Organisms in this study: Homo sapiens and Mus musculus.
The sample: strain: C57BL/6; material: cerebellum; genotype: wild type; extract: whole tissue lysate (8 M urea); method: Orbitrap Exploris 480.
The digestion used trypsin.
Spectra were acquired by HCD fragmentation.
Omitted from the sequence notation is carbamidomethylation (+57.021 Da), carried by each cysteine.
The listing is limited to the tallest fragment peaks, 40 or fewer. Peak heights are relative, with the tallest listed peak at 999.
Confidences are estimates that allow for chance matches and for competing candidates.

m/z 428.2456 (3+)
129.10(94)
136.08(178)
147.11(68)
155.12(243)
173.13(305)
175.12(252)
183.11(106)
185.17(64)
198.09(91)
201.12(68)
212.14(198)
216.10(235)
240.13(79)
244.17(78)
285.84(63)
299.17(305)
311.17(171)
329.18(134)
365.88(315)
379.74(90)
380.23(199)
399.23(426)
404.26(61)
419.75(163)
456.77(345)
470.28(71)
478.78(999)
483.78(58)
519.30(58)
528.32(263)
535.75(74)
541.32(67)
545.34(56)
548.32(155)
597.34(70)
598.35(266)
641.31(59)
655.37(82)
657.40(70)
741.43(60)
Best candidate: SGT(-18.01)VTPGRSGLIR
Confidence in the match: 85%
Could also be: none found
Mods: dehydration on T3
Chemical formula: C54H95N19O17
Error: -0.3 ppm
Bonds covered: 7 of 12
Neutral mass: 1281.715 Da
Ion assignments:
  175.12 y1
  240.13 internal GT(-18.01)V
  379.74 y7++
  380.23 y11+++
  399.23 y12+++
  419.75 y8-NH3++
  470.28 y9-NH3++
  478.78 y9++
  528.32 y10++
  545.34 y5
  598.35 y12++
  741.43 y7-NH3